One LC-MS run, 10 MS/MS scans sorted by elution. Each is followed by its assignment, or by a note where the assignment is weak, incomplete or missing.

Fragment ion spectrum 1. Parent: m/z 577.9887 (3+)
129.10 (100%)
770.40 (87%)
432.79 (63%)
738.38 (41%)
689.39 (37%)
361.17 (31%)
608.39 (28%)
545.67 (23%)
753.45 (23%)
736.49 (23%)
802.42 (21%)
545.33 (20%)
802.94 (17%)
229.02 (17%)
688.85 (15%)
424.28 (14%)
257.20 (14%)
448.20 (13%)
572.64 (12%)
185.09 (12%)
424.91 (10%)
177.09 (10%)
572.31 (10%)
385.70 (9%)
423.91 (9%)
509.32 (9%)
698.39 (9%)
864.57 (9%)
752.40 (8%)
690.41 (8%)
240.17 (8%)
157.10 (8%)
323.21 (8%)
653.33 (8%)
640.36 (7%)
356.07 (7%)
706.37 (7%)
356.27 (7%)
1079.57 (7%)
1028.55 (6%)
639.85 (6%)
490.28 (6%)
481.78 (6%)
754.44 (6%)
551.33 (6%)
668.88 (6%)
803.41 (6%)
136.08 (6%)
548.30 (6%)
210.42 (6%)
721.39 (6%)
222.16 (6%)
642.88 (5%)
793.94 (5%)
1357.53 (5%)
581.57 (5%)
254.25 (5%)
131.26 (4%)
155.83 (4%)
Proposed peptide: KKVAVVRT(+79.97)PPKSPSSA 85% or something else 15%
Error: -0.1 ppm | Explained intensity: 71% | Protein: Microtubule-associated protein tau (MAPT, P10636) | Precursor neutral mass: 1730.944 Da | Order taken from the database: V5-T8, P9-K11, P13-S14, S15-A16
Matched peaks: 129.10 b2++, 770.40 y8, 432.79 b8-H3PO4++, 738.38 y14++, 689.39 y14-H3PO4++, 361.17 y4, 545.67 p-H3PO4+++ M+1, 753.45 y15-H3PO4++, 802.42 y15++, 545.33 p-H3PO4+++, 688.85 y13++, 257.20 b2, 448.20 y5, 572.64 p-NH3+++ M+1, 185.09 internal SP, 177.09 y2, 572.31 p-NH3+++, 385.70 y8++, 864.57 b8-H3PO4, 752.40 y8-H2O, 240.17 b2-NH3, 157.10 internal SP-CO, 323.21 internal PPK, 653.33 y12++, 640.36 y13-H3PO4++ M+1, 356.27 b3, 639.85 y13-H3PO4++, 481.78 b8++, 642.88 b11++

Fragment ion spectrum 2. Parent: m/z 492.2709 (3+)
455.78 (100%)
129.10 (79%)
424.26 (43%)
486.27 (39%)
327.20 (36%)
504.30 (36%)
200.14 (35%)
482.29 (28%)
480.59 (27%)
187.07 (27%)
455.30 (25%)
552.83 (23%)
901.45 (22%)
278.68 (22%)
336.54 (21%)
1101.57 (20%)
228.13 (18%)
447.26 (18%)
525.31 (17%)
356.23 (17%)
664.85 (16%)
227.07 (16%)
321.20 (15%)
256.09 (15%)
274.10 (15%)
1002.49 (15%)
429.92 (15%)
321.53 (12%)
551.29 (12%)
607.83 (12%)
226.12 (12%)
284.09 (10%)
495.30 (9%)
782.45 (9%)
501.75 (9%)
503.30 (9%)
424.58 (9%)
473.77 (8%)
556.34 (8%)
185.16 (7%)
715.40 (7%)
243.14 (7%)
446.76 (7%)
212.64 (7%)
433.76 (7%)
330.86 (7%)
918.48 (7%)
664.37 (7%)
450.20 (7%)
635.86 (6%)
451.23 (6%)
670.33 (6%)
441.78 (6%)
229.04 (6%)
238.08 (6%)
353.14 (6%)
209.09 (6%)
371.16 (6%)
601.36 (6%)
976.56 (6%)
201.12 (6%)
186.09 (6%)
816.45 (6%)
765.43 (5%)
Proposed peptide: KNIVTPRTPPPSQ(-17.03)G 65% or something else 35%
Precursor neutral mass: 1473.791 Da
Matched peaks: 455.78 b8++, 486.27 p-H2O+++, 327.20 b6++, 504.30 b9++, 187.07 y2, 455.30 b4, 552.83 b10++, 901.45 y9-H2O, 278.68 b5++, 1101.57 y11-H2O, 447.26 b8-NH3++, 356.23 b3, 664.85 y13-H2O++, 256.09 y3-H2O, 274.10 y3, 1002.49 y10-H2O, 551.29 y11-H2O++, 607.83 y12-H2O++, 226.12 b2-NH3, 495.30 b9-H2O++, 501.75 y10-H2O++, 556.34 b5, 243.14 b2, 450.20 y5-H2O, 635.86 b12-H2O++, 451.23 y9-H2O++, 353.14 y4-H2O, 371.16 y4, 601.36 b11++, 201.12 internal VT

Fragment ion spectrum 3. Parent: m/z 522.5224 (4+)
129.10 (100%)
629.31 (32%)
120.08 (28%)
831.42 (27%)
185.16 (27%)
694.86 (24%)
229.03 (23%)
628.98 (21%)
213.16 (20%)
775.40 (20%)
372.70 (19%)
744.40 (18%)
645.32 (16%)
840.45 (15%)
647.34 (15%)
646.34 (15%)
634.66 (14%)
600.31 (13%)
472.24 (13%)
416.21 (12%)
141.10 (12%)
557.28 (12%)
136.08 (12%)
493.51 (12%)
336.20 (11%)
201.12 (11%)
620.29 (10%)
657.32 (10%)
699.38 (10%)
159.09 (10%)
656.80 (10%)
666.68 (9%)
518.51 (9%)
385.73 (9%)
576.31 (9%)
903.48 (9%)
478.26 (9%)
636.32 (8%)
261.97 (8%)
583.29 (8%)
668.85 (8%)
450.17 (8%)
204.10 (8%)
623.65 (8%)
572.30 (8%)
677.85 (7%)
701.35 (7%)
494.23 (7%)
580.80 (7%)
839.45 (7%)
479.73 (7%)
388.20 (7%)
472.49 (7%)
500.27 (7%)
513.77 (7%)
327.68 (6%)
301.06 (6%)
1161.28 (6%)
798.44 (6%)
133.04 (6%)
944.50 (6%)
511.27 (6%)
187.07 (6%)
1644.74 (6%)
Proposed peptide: KRE(+57.02)EVVEEGAKEARSELA 30% or KREE(+57.02)VVEEGAKEARSELA 30% or (+57.02)-KREEVVEEGAKEARSELA 15% or something else 25%
The doubt is over which residue is modified.
Precursor neutral mass: 2086.060 Da
Matched peaks under the best match: 694.86 y13++, 628.98 b16+++, 775.40 y7, 744.40 y14++, 645.32 y12++, 646.34 y6, 600.31 b4, 557.28 b9++, 699.38 b5, 666.68 b17+++, 903.48 y8, 636.32 y12-H2O++, 583.29 b4-NH3, 572.30 y11-NH3++, 580.80 y11++, 388.20 y7++, 798.44 b6

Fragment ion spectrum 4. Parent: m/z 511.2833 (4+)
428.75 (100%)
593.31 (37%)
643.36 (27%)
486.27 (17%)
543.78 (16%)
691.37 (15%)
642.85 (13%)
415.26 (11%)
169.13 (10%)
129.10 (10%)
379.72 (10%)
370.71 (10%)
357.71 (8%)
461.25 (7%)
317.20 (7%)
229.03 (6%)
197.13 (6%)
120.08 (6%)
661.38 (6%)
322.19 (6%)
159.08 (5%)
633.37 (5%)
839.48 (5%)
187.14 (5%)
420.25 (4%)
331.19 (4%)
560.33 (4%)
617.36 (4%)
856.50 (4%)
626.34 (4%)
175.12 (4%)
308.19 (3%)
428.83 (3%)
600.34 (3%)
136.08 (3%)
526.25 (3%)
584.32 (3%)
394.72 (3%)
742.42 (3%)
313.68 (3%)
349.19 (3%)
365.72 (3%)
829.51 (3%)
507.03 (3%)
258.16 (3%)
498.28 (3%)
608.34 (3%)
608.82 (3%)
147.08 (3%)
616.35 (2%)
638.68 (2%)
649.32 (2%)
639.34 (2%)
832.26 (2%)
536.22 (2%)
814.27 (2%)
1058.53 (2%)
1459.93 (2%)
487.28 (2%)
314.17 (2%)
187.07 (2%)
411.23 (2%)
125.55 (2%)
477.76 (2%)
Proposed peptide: KGR(+14.02)GFTPVVDDPVTERVR 80% or something else 20%
Precursor neutral mass: 2041.104 Da
Matched peaks: 428.75 y7++, 593.31 y10++, 643.36 b6-H2O, 486.27 y8++, 543.78 y9++, 691.37 y12++, 642.85 y11++, 169.13 internal PV-CO, 379.72 b7++, 370.71 b7-H2O++, 461.25 y12+++, 197.13 internal PV, 120.08 imm F, 661.38 b6, 322.19 b6-H2O++, 839.48 b8-H2O, 420.25 b8-H2O++, 331.19 b6++, 560.33 b5, 856.50 y7, 175.12 y1, 526.25 internal PVVDD, 584.32 y10-H2O++, 742.42 y6-NH3, 507.03 p-NH3++++, 638.68 y17+++, 314.17 internal VVD, 477.76 y8-NH3++

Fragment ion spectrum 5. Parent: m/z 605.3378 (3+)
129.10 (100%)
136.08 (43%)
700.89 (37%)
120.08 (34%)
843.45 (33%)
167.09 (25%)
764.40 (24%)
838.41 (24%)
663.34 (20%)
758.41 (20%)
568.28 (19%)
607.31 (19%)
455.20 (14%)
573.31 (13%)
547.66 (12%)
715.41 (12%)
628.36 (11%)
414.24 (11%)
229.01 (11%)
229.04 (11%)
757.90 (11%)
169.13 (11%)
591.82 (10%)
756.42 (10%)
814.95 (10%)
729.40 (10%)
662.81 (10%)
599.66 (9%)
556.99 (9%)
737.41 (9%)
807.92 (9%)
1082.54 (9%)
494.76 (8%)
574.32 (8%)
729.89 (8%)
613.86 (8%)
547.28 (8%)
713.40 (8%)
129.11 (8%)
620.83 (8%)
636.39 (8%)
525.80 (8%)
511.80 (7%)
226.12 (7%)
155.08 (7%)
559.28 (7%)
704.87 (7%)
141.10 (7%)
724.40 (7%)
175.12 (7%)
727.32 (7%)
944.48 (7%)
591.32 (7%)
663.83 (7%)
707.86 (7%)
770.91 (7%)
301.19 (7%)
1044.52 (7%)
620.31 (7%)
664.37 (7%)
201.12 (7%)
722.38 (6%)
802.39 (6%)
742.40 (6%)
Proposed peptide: KGLDPARVNVPVIGGH(+57.02)AG 35% or something else 65%
Precursor neutral mass: 1812.992 Da
Matched peaks: 700.89 y14++, 843.45 y17++, 764.40 y8, 758.41 y15++, 568.28 y6, 455.20 y5, 414.24 b4, 814.95 y16++, 599.66 p-NH3+++, 129.11 imm R, 525.80 b10++, 141.10 b3-H2O++

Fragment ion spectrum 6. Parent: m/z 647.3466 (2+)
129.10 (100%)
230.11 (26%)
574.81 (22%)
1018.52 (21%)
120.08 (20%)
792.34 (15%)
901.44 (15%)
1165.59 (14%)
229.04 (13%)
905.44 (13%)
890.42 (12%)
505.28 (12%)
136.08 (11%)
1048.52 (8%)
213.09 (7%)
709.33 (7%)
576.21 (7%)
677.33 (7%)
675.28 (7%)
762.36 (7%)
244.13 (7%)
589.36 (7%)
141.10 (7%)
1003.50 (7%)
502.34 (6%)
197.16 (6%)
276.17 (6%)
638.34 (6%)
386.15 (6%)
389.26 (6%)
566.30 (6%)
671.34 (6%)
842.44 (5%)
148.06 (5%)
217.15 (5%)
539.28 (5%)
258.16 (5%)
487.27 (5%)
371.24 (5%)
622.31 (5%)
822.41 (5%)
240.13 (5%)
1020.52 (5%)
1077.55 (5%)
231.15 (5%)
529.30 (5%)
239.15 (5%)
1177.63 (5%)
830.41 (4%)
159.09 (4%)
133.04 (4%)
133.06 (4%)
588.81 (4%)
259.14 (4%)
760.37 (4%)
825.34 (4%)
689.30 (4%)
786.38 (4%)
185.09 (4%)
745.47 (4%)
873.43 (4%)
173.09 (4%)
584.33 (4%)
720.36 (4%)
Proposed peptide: KFLIDKN(+0.98)GC(+57.02)VV 95%
Error: -0.9 ppm | Explained intensity: 28% | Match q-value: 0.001 | Protein: Phospholipid hydroperoxide glutathione peroxidase GPX4 (GPX4, P36969) | Precursor neutral mass: 1292.679 Da | Order taken from the database: N7-C9
Matched peaks: 1018.52 y9, 120.08 imm F, 792.34 y7, 1165.59 y10, 905.44 y8, 677.33 y6, 502.34 b4, 276.17 b2, 638.34 p-H2O++, 389.26 b3, 217.15 y2, 539.28 b9++, 258.16 b2-H2O, 371.24 b3-H2O, 1077.55 b9, 133.04 imm C(cam), 588.81 b10++, 259.14 b2-NH3, 745.47 b6

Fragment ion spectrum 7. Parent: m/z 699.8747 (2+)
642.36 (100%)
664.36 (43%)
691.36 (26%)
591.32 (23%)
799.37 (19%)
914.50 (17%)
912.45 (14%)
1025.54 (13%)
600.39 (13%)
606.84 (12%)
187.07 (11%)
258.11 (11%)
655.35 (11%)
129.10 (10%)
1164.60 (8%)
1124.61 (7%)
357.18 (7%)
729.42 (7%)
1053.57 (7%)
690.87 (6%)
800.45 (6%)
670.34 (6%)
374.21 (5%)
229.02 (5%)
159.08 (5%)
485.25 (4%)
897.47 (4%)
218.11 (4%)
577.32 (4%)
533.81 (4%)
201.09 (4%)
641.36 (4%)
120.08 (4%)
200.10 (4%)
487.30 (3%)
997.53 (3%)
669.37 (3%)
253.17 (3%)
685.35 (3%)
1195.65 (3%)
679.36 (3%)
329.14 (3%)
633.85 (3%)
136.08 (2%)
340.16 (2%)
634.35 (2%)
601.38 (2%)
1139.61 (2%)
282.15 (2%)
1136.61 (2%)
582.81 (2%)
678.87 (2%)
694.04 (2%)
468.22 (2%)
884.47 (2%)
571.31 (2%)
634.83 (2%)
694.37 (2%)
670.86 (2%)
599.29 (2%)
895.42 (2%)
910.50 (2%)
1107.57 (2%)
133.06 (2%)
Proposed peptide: DAAARNAELLRQA 99%
Error: -1.9 ppm | Explained intensity: 71% | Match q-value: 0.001 | Protein: Glial fibrillary acidic protein (GFAP, P14136) | Precursor neutral mass: 1397.735 Da | Order taken from the database: none
Matched peaks: 642.36 y12++, 691.36 p-NH3++, 591.32 b11++, 799.37 b8, 914.50 y8, 912.45 b9, 1025.54 b10, 606.84 y11++, 187.07 b2, 258.11 b3, 655.35 b12++, 1164.60 b11-NH3, 1124.61 y10-NH3, 357.18 y3-NH3, 729.42 y6, 1053.57 y9-NH3, 690.87 p-H2O++, 800.45 y7, 374.21 y3, 159.08 a2, 485.25 b5, 897.47 y8-NH3, 218.11 y2, 201.09 y2-NH3, 200.10 y2-H2O, 487.30 y4, 1195.65 y11-NH3, 329.14 b4, 633.85 y12-NH3++, 582.81 b11-NH3++, 468.22 b5-NH3, 599.29 b6, 895.42 b9-NH3

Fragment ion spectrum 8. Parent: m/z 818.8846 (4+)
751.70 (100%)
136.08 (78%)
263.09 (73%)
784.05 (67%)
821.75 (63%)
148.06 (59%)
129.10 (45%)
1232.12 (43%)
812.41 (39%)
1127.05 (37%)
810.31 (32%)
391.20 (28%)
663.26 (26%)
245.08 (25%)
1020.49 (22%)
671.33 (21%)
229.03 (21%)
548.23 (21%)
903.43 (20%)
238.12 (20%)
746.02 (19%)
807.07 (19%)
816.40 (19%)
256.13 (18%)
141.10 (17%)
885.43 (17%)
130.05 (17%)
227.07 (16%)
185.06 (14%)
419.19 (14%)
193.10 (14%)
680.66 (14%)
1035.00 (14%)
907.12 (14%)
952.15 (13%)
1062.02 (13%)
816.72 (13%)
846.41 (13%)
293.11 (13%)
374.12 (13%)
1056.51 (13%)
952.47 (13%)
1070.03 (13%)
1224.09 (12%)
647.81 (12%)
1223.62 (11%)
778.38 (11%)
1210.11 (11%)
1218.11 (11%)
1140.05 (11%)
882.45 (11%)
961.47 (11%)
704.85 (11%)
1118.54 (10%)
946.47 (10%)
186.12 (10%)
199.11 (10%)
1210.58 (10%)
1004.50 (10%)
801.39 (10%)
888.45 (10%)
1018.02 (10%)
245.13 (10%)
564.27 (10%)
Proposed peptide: KPFPWGD(+57.02)GNHTLFHNPHVNPLPTGYEDE 15% or KPFPWGDGNH(+57.02)TLFHNPHVNPLPTGYEDE 10% or K(+57.02)PFPWGDGNHTLFHNPHVNPLPTGYEDE 5% or something else 70%
The doubt is over which residue is modified.
Precursor neutral mass: 3271.509 Da
Matched peaks under the best match: 751.70 b19+++, 136.08 imm Y, 263.09 y2, 784.05 b20+++, 821.75 b21+++, 148.06 y1, 1232.12 b21++, 1127.05 b19++, 810.31 y7, 663.26 internal PTGYED, 245.08 y2-H2O, 1020.49 b17++, 548.23 internal PTGYE, 903.43 b15++, 238.12 internal PTG-H2O, 256.13 internal PTG, 885.43 b7, 130.05 y1-H2O, 419.19 internal PTGY, 680.66 b17+++, 846.41 b14++, 293.11 internal YE, 374.12 y3-H2O, 1070.03 b18++, 647.81 b11++, 1223.62 b21-NH3++, 1118.54 b19-NH3++, 199.11 internal PT, 245.13 internal PF

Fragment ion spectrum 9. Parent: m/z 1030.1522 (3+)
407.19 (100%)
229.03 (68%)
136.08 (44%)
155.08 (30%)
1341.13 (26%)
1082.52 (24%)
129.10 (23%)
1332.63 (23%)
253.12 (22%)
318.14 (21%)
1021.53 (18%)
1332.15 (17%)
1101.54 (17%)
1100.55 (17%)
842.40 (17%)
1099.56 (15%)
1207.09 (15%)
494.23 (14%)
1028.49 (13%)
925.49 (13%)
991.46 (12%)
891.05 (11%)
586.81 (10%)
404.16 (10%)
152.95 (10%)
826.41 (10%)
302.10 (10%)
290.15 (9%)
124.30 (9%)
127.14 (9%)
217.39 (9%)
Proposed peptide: KC(+57.02)DEPLVSGLPHVAFSSSSSISGSYSPGYA selected as M+2 60% or something else 40%
Precursor neutral mass: 3087.435 Da (M+2 peak)
Matched peaks: 407.19 y4, 136.08 imm Y, 155.08 internal PG, 1082.52 b10-NH3, 253.12 y2, 318.14 internal PGY, 842.40 b7, 1099.56 b10, 494.23 y5, 404.16 b3

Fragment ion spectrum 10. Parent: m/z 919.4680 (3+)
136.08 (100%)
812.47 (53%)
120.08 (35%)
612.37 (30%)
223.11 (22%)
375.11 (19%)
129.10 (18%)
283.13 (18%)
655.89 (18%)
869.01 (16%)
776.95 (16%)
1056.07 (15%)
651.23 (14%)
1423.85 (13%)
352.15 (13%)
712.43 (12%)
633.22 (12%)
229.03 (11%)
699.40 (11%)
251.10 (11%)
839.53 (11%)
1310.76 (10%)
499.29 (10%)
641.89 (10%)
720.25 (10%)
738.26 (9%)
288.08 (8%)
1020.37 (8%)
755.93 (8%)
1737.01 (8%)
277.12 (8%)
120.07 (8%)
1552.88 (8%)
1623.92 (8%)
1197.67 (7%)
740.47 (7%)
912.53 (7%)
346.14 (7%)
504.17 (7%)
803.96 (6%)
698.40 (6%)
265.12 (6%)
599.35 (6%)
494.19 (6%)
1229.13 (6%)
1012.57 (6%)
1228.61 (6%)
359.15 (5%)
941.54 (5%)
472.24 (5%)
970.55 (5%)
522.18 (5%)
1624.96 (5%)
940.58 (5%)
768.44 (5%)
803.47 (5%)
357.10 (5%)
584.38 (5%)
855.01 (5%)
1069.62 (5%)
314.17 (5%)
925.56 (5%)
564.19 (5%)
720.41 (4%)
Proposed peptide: KQEIIKVTEQLIEAISN(+0.98)GDFESYT 95%
Error: +0.7 ppm | Explained intensity: 76% | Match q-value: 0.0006 | Protein: Calcium/calmodulin-dependent protein kinase type II subunit alpha (CAMK2A, Q9UQM7) | Precursor neutral mass: 2755.382 Da | Order taken from the database: K1-I4, N17-D19, F20-S22
Matched peaks: 136.08 imm Y, 812.47 b14++, 120.08 b2-H2O++, 612.37 b5, 223.11 internal SY-CO, 375.11 internal SN(+0.98)GD, 283.13 y2, 655.89 b11++, 869.01 b15++, 776.95 b13++, 1056.07 b19++, 1423.85 b12, 352.15 y3-H2O, 712.43 b12++, 251.10 internal SY, 839.53 b7, 1310.76 b11, 499.29 b4, 288.08 internal N(+0.98)GD, 1020.37 y9, 1737.01 b15, 277.12 internal FE, 120.07 y1, 1552.88 b13, 1623.92 b14, 1197.67 b10, 740.47 b6, 912.53 b16++, 803.96 b14-NH3++, 265.12 y2-H2O, 599.35 b10++, 1229.13 b22-NH3++, 1228.61 b22-H2O++, 359.15 internal TEQ, 472.24 internal TEQL, 940.58 b8, 768.44 b13-NH3++, 803.47 b14-H2O++, 584.38 a5, 1069.62 b9, 314.17 internal IEA

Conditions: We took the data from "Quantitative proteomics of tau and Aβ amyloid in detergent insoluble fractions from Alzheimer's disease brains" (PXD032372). Sampled organism(s): Homo sapiens. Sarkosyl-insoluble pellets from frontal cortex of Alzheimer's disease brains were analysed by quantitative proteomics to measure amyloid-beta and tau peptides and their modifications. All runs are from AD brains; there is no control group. Recorded for this sample: material: frontal cortex; clinical group: Alzheimer's disease. Digestion protease: Lys-N. The mass spectrometer used was Orbitrap Eclipse, with HCD as the fragmentation method.